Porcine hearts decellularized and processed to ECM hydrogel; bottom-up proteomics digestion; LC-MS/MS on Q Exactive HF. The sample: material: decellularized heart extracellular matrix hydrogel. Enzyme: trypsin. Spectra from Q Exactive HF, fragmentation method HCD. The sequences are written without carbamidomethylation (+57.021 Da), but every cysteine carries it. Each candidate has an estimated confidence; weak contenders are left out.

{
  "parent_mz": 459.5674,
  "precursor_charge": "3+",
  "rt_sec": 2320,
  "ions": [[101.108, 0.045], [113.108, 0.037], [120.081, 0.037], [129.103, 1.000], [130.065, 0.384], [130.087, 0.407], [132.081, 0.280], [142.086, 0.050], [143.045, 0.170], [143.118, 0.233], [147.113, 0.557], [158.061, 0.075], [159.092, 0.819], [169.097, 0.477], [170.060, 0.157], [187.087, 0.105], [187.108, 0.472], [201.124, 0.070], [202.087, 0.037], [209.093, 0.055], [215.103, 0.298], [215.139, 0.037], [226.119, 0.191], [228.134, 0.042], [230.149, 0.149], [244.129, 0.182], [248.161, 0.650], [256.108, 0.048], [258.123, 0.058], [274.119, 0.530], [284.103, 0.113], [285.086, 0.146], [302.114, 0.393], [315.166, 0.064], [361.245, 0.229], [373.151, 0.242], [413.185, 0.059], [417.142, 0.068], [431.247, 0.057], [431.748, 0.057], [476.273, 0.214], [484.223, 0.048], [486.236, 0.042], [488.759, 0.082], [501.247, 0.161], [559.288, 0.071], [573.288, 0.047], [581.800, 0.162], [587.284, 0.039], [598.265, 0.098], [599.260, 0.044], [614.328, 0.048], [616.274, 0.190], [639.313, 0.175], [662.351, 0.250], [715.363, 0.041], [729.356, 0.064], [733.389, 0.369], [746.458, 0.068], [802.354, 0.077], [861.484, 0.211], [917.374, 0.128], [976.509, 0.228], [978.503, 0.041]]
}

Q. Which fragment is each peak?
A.
y1	147.113
y2	248.161
y3	361.245
y4	476.273
y5	662.351
y6	733.389
y7	861.484
y7++	431.247
y8	976.509
y8++	488.759
y9++	581.800
y10++	639.313
b2	215.103
y1-H2O	129.103
y1-NH3	130.087
y2-H2O	230.149
y9-NH3++	573.288
a2	187.108
internal-IT	215.139
internal-DK	244.129
internal-AW	258.123
internal-DW-CO	274.119
internal-DW	302.114
internal-DKA	315.166
internal-AWD	373.151
internal-DWD	417.142
internal-AWDI	486.236
internal-WDKA	501.247
Imm-K	101.108
Imm-W	159.092
y7++ M+1	431.748

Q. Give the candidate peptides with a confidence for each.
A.
#1 VDWDKAWDITK | 0.99

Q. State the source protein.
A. Alpha-1,4 glucan phosphorylase (PYGB, A0A5G2QWP3), residues 365 to 375 (not unique: other genes encoding it, 15).